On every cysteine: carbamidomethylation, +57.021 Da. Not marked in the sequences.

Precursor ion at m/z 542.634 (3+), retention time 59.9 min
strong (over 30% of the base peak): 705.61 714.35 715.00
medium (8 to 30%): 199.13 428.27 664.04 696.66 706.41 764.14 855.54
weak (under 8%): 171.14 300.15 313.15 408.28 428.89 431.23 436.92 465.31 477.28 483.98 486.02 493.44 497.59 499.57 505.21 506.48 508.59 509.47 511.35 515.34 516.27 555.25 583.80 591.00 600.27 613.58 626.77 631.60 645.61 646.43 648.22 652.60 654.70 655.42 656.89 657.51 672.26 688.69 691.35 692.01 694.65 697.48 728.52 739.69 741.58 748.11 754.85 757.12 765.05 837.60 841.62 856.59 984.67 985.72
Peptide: VVS(fo)NTIEPLTLFHK [65%] / VVSNT(fo)IEPLTLFHK [20%]
Same sequence; the site is what is uncertain.
What each peak is for the first candidate:
705.61: y_12-H2O++
714.35: y_12++
764.14: y_13++
855.54: y_7
428.27: b_4 or y_7++
199.13: b_2
656.89: y_11++
856.59: y_7 isotope
171.14: a_2
984.67: y_8
431.23: y_3
985.72: y_8 isotope
511.35: b_5-H2O

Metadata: Species listed for the study: Mus musculus and Rattus norvegicus. The proteins underwent trypsin digestion. Fragment masses are of low resolution, good to about 0.5 m/z.